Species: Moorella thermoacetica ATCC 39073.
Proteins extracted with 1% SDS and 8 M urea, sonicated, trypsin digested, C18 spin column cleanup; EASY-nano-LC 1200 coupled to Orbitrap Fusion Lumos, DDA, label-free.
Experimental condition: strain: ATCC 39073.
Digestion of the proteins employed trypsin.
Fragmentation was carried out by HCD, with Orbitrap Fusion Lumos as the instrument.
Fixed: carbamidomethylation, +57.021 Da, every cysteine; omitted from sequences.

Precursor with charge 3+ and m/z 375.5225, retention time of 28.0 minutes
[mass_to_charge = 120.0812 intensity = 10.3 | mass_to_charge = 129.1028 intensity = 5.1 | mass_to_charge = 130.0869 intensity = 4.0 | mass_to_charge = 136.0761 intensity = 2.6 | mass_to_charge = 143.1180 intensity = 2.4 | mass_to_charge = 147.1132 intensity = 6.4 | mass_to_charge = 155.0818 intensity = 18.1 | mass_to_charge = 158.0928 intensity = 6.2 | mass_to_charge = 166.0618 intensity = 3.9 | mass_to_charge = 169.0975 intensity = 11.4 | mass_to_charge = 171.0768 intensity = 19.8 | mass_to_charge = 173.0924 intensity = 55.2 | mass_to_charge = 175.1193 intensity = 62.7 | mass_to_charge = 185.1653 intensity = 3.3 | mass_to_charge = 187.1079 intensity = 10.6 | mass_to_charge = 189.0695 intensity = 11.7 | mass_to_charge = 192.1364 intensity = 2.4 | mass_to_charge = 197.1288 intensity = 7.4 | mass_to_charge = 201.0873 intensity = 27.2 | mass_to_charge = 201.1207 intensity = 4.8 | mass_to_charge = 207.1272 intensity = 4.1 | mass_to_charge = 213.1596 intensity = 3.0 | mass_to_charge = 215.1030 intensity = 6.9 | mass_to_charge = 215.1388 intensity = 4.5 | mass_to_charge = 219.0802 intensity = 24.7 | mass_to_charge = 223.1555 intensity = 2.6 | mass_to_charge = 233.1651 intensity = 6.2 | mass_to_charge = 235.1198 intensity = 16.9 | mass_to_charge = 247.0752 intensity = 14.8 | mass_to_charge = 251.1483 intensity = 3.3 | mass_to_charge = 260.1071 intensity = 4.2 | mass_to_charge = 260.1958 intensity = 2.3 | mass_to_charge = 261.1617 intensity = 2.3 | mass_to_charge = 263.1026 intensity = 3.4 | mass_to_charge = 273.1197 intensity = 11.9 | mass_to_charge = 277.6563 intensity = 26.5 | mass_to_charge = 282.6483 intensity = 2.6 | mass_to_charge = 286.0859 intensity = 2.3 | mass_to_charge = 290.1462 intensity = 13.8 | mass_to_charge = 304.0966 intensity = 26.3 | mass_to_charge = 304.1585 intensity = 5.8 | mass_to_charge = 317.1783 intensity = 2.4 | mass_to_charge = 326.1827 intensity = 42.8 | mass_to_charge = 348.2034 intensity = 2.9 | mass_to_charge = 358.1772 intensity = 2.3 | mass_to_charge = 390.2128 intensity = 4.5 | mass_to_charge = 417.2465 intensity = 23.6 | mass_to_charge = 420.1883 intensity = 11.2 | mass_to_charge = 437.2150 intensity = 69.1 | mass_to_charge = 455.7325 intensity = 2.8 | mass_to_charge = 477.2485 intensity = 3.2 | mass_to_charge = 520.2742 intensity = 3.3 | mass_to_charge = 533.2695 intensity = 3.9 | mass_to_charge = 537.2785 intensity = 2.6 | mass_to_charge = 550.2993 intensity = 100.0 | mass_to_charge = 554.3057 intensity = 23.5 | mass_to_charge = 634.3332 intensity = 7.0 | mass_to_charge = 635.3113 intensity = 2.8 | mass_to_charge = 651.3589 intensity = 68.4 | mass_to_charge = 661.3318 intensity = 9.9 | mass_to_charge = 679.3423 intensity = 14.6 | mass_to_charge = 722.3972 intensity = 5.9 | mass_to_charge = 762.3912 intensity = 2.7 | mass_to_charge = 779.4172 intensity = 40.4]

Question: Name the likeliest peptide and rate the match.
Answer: VDMGAPHLER - secure, 99%

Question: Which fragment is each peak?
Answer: {"y1": 175.1193, "y2": 304.1585, "y3": 417.2465, "y4": 554.3057, "y4++": 277.6563, "y5": 651.3589, "y5++": 326.1827, "y6": 722.3972, "y7": 779.4172, "y7++": 390.2128, "y8++": 455.7325, "b2": 215.1030, "y1-NH3": 158.0928, "y4-NH3": 537.2785, "y5-NH3": 634.3332, "y5-H2O++": 317.1783, "y7-NH3": 762.3912, "a2": 187.1079, "internal MGA": 260.1071, "internal DMG": 304.0966, "internal PHL": 348.2034, "internal PHLE": 477.2485}

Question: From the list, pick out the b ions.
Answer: b2.

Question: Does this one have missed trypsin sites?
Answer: No, none.